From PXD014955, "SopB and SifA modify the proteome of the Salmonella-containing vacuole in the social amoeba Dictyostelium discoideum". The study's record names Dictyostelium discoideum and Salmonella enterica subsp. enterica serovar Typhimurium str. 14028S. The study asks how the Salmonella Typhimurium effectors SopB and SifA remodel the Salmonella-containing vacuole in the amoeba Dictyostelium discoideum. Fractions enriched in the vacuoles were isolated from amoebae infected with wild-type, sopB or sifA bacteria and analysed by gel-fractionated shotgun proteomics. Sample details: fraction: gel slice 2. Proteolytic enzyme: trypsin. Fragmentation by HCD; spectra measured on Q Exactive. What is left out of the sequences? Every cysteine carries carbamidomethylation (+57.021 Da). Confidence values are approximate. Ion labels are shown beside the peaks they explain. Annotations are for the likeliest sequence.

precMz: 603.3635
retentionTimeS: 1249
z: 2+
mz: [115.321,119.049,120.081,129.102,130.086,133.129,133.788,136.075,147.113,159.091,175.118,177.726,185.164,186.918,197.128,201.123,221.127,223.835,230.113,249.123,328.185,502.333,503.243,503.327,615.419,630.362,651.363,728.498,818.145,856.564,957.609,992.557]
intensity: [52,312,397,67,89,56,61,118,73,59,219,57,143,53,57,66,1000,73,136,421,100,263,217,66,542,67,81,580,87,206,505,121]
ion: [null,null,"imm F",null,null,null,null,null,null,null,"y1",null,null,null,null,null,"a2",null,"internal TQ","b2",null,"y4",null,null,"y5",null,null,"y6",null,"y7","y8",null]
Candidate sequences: {"TFTQILTLLR": "firm"}
Calculated monoisotopic mass: 1204.7180 Da
Precursor mass error: -4.6 ppm
Intensity explained: 67%
Bonds covered: 6 of 9
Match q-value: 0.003
Protein match: Uncharacterized protein (DDB_G0288947, Q54I73)
Taxon: Dictyostelium discoideum